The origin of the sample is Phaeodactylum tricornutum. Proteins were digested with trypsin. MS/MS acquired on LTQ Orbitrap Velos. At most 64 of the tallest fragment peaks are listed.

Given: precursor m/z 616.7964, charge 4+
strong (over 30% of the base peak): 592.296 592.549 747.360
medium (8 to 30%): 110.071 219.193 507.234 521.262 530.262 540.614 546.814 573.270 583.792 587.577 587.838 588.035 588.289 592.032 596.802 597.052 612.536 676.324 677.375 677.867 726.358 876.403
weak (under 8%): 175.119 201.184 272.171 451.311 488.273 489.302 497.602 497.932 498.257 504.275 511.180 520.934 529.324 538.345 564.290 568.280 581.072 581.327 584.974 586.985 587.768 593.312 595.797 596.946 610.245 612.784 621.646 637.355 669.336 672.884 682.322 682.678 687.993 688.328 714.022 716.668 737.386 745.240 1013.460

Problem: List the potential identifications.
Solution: {"[+304.2054]-GNS[+79.9663]K[+304.2054]DFNHEAGDEVTR": "very strong"}

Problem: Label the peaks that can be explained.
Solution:
mz,ion
110.071,immonium H
175.119,y1
489.302,b4-H3PO4 2+
504.275,y4
507.234,y9 2+
530.262,b8 3+
546.814,b5-H3PO4 2+
573.270,b9 3+
592.296,precursor-H3PO4 4+
592.549,precursor-H3PO4 4+ isotope
595.797,b5 2+
612.536,precursor-NH3 4+
612.784,precursor-NH3 4+ isotope
669.336,b6 2+
676.324,y6
677.375,b7-H3PO4 2+
726.358,b7 2+
747.360,y7
876.403,y8
1013.460,y9

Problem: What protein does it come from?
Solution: RRM domain-containing protein (PHATRDRAFT_43274, B7FR73), residues 186 to 201.